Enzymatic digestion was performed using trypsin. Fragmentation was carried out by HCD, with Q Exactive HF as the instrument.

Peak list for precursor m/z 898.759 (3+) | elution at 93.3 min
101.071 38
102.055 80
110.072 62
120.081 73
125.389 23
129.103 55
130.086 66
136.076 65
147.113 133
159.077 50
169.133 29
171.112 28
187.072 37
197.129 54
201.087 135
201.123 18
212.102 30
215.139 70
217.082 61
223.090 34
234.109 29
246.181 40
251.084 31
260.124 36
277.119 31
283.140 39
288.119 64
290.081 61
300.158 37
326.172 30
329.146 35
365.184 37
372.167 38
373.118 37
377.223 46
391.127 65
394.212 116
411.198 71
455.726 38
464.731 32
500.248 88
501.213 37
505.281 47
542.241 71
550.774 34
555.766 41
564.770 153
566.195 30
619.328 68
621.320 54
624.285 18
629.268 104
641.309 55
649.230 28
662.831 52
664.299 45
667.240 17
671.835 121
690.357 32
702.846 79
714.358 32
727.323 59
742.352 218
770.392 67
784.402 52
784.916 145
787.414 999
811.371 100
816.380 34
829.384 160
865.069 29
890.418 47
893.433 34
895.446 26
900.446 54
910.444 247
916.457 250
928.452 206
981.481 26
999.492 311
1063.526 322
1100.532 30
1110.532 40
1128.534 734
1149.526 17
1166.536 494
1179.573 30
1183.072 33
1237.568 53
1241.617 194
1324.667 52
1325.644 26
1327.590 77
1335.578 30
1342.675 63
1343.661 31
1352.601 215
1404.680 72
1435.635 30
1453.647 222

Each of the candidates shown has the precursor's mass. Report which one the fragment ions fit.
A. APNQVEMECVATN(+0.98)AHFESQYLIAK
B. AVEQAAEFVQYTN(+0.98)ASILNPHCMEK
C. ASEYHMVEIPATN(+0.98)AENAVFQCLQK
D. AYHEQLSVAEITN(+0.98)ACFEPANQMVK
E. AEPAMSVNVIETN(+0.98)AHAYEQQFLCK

AYHEQLSVAEITN(+0.98)ACFEPANQMVK, labeled D.

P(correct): 0.99
Annotated peaks: {"imm(Q)": 101.071, "imm(E)": 102.055, "imm(H)": 110.072, "imm(F)": 120.081, "y1-H2O": 129.103, "y1-NH3": 130.086, "imm(Y)": 136.076, "y1": 147.113, "int N(+0.98)A-CO": 159.077, "int VA": 171.112, "int N(+0.98)A": 187.072, "int IT-H2O": 197.129, "int AE": 201.087, "int LS": 201.123, "int IT": 215.139, "int TN(+0.98)": 217.082, "int CF-CO": 223.090, "y2": 246.181, "int CF": 251.084, "int FE": 277.119, "int PAN": 283.140, "int TN(+0.98)A": 288.119, "int N(+0.98)AC": 290.081, "int VAE": 300.158, "b3": 372.167, "y3": 377.223, "int TN(+0.98)AC": 391.127, "y7^2": 394.212, "int PANQ": 411.198, "b8-H2O^2": 455.726, "b8^2": 464.731, "b9^2": 500.248, "b4": 501.213, "y4": 505.281, "int PANQM": 542.241, "b10-H2O^2": 555.766, "b10^2": 564.770, "y5": 619.328, "b5": 629.268, "int PANQMV": 641.309, "b12-H2O^2": 662.831, "b12^2": 671.835, "y6": 690.357, "a6": 714.358, "y13^2": 727.323, "b6": 742.352, "y7-NH3": 770.392, "y7": 787.414, "b7-H2O": 811.371, "b15^2": 816.380, "b7": 829.384, "b8-H2O": 910.444, "y8": 916.457, "b8": 928.452, "b9-H2O": 981.481, "b9": 999.492, "y9": 1063.526, "a10": 1100.532, "b10-H2O": 1110.532, "b10": 1128.534, "y10": 1166.536, "y11": 1237.568, "b11": 1241.617, "b12-H2O": 1324.667, "b12-NH3": 1325.644, "y12-NH3": 1335.578, "b12": 1342.675, "y12": 1352.601, "y13-H2O": 1435.635, "y13": 1453.647}